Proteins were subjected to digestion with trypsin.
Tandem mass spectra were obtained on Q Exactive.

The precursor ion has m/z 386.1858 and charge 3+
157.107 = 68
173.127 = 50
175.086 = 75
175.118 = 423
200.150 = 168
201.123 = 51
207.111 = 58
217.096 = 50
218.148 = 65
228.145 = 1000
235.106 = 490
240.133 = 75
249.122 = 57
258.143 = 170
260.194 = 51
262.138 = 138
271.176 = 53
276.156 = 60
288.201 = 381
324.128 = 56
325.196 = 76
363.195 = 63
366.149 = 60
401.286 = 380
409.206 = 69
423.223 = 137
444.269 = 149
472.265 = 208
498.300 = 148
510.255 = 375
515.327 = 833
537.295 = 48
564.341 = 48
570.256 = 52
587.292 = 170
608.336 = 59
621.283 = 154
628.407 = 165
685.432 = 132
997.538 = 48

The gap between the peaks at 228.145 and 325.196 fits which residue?
The spacing of 97.051 matches proline (P), whose residue mass is 97.053.

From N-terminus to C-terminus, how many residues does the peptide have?
9 residues in total.

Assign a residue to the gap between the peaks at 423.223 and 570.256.
Observed difference: 147.033. Matching residue: methionine (M) with oxidation. Residue mass: 147.035.

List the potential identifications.
RAPFDM(ox)FEK - 99%

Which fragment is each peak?
200.150 (a2); 228.145 (b2); 258.143 (y2-18); 276.156 (y2); 325.196 (b3); 423.223 (y3); 444.269 (a4); 472.265 (b4); 570.256 (y4); 587.292 (b5); 621.283 (y5-64)

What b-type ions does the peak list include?
b2, b3, b4 and b5.

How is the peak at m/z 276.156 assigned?
The annotation at m/z 276.156 is y2, which stands for the last 2 residues (EK), charge 1+.

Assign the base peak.
What appears at m/z 228.145 is b2, namely the first 2 residues (RA), charge 1+.

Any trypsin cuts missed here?
1, C-terminal to R1.